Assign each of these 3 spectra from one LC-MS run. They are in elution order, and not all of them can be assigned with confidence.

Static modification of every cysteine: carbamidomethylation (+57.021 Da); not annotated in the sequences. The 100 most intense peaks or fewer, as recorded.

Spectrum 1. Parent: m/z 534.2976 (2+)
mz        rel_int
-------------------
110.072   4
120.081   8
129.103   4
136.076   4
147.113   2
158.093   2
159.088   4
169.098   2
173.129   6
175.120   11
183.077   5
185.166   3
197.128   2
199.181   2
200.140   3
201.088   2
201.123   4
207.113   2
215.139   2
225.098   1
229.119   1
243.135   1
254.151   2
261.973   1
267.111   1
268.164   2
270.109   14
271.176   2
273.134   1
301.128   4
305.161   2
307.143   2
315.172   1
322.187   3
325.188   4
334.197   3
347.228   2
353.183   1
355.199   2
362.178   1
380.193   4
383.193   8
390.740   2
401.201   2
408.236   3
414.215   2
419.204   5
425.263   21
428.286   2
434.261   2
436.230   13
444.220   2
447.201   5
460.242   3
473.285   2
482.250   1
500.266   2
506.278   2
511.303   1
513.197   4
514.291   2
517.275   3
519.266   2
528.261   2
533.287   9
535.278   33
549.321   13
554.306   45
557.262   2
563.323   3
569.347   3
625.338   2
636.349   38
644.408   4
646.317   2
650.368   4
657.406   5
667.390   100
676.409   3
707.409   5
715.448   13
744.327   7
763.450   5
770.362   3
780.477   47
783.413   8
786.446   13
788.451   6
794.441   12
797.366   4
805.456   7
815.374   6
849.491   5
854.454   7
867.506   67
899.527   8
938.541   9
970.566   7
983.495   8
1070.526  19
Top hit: (ac)-SASLLEHLR (secure, 99%)
Elemental formula: C46H78N14O15
Explained intensity: 51%
Marked peaks: y1 at 175.120 | y3 at 425.263 | y4 at 554.306 | y5 at 667.390 | y5^2 at 334.197 | y6 at 780.477 | y6^2 at 390.740 | y7 at 867.506 | y7^2 at 434.261 | y8 at 938.541 | b2 at 201.088 | b4 at 401.201 | b5 at 514.291 | y1-NH3 at 158.093 | y2-NH3 at 271.176 | y3-NH3 at 408.236 | y5-NH3 at 650.368 | y6-NH3 at 763.450 | y7-H2O at 849.491 | b2-H2O at 183.077 | b3-H2O at 270.109 | b4-H2O at 383.193 | SL-CO internal at 173.129 | SL internal at 201.123 | LE-CO internal at 215.139 | LE internal at 243.135 | EH internal at 267.111 | LEH internal at 380.193 | H immonium at 110.072
Another precursor seems to contribute: NLYHSEAFSINFR (3+), giving y2 at 322.187 | y3 at 436.230 | b4 at 528.261 | y5 at 636.349 | y6 at 783.413 | b7 at 815.374 | y7 at 854.454 | y8 at 983.495 | y9 at 1070.526

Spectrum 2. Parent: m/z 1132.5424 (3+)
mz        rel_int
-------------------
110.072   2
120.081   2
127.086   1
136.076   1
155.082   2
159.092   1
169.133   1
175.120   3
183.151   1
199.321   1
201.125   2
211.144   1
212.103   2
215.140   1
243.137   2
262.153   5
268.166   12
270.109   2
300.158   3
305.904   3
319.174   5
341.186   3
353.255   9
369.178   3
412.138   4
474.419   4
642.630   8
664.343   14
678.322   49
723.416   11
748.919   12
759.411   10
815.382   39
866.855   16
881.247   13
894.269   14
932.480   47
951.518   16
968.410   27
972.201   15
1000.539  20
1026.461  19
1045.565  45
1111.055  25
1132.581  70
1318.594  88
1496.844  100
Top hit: LPGLPGDVVANLEAAGDAWCAPFCVHPFDSGR (uncertain, 60%)
Marked peaks: y1 at 175.120 | y3 at 319.174 | y6 at 678.322 | y7 at 815.382 | y11 at 1318.594 | b2 at 211.144 | b3 at 268.166 | a2 at 183.151 | PGD internal at 270.109 | PGDV internal at 369.178 | H immonium at 110.072 | F immonium at 120.081 | W immonium at 159.092

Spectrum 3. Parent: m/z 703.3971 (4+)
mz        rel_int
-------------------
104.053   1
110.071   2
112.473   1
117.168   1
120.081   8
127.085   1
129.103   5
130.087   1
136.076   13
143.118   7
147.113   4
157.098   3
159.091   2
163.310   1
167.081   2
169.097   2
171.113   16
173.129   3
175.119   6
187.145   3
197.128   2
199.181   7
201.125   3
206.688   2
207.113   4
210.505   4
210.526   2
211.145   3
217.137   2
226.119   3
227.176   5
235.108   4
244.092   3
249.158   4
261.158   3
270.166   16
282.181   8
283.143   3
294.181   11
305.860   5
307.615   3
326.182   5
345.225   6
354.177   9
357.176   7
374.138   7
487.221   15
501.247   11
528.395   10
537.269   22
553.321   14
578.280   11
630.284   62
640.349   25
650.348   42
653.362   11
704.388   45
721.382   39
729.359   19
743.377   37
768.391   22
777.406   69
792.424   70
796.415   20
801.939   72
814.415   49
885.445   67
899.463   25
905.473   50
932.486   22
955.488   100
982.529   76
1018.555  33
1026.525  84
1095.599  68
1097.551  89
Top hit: LLTPEM(ox)LPALLPSLSSLLQHSHAAVR (probable, 90%)
Elemental formula: C126H212N34O36S
Explained intensity: 27%
Marked peaks: y1 at 175.119 | y3 at 345.225 | y5 at 553.321 | y6 at 640.349 | y7 at 777.406 | y8 at 905.473 | y9 at 1018.555 | y12^2 at 653.362 | y15^2 at 801.939 | b2 at 227.176 | b9 at 982.529 | a2 at 199.181 | LPA internal at 282.181 | PEM(ox) internal at 374.138 | PEM(ox)L internal at 487.221 | M immonium at 104.053 | H immonium at 110.071
Another precursor seems to contribute: AVVPGAGAFEIAAYAALQDFK (3+), giving y1 at 147.113 | b2 at 171.113 | y2 at 294.181 | y4 at 537.269 | y5 at 650.348 | y7 at 792.424 | b10 at 899.463 | y8 at 955.488 | y9 at 1026.525

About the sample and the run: The study covers Homo sapiens and Toxoplasma gondii RH. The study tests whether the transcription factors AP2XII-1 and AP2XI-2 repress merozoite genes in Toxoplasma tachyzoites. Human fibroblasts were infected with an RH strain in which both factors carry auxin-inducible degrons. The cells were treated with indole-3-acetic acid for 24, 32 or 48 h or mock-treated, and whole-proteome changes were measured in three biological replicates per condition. Proteolysis was carried out with trypsin. The instrument in this experiment was Q Exactive HF.